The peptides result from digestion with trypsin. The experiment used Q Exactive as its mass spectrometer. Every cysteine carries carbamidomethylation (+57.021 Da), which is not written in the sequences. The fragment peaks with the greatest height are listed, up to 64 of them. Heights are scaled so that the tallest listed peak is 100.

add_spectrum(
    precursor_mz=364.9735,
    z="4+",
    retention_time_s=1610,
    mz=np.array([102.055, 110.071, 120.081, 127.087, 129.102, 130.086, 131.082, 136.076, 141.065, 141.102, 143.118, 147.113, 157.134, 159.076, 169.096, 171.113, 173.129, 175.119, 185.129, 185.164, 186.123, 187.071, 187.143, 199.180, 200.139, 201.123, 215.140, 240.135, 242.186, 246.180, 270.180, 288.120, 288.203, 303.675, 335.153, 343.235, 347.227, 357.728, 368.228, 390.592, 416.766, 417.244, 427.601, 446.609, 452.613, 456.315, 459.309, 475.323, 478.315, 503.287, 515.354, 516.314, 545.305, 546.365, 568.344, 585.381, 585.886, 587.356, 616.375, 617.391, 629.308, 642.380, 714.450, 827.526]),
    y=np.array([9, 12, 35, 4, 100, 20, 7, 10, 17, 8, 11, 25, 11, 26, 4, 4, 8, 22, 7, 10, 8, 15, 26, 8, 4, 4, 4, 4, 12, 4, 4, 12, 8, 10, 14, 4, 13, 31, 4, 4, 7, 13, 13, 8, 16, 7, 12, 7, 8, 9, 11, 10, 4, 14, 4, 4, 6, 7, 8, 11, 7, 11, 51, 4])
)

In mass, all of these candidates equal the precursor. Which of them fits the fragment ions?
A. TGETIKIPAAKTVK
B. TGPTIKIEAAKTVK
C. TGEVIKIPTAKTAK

A (TGETIKIPAAKTVK). Matched b and y ion counts: 15 for A, 8 for B and 6 for C.

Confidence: secure
Identified fragments: 102.055 = immonium E | 129.102 = y1-H2O | 130.086 = y1-NH3 | 131.082 = a2 | 141.065 = b2-H2O | 147.113 = y1 | 159.076 = b2 | 240.135 = internal PAA | 246.180 = y2 | 288.120 = b3 | 343.235 = internal TIK | 347.227 = y3 | 357.728 = y7 2+ | 368.228 = internal PAAK | 390.592 = y11 3+ | 452.613 = y13 3+ | 456.315 = internal TIKI | 475.323 = y4 | 478.315 = y9 2+ | 546.365 = y5 | 568.344 = internal PAAKTV | 585.381 = y11 2+ | 617.391 = y6 | 714.450 = y7 | 827.526 = y8